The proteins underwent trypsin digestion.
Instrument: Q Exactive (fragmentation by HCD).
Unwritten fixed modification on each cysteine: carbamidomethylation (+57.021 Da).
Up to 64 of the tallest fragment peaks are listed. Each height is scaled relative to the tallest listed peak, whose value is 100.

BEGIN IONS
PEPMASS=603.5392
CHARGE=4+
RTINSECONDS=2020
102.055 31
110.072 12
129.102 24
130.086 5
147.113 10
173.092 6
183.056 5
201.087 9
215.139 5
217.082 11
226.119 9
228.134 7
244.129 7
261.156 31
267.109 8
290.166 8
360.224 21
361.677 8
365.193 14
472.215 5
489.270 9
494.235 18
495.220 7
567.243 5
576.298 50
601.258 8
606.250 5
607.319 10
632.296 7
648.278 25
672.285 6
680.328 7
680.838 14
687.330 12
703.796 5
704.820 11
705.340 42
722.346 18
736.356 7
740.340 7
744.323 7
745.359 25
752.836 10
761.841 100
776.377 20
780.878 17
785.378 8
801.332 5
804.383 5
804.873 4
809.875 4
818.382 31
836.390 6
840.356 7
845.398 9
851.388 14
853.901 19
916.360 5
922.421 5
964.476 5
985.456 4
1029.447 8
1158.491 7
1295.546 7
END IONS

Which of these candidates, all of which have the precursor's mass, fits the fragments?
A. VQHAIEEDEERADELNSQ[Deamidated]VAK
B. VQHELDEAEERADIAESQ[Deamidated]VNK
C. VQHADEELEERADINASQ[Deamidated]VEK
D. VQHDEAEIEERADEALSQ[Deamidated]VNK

It's B: VQHELDEAEERADIAESQ[Deamidated]VNK. The counts of b and y ions that match are 7 for A, 22 for B, 9 for C and 11 for D.

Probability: 0.98
Peak assignments:
147.113,y1+ +K
261.156,y2+ +N
360.224,y3+ +V
489.270,y4+ +Q[Deamidated]
576.298,y5+ +S
705.340,y6+ +E
776.377,y7+ +A
680.838,y12++
745.359,y13++ +E
780.878,y14++ +A
845.398,y15++ +E
228.134,b2+ +VQ
365.193,b3+ +H
494.235,b4+ +E
607.319,b5+ +L
722.346,b6+ +D
361.677,b6++
851.388,b7+ +E
922.421,b8+ +A
761.841,b13++
818.382,b14++ +I
853.901,b15++ +A
129.102,y1-H2O+
130.086,y1-NH3+
244.129,y2-NH3+
687.330,y6-H2O+
736.356,y13-H2O++
836.390,y15-H2O++
752.836,b13-H2O++
809.875,b14-NH3++
804.383,p+++
173.092,internal EA-CO
201.087,internal EA
217.082,internal ES
267.109,internal HE
472.215,internal ERAD
495.220,internal HELD
102.055,imm E
110.072,imm H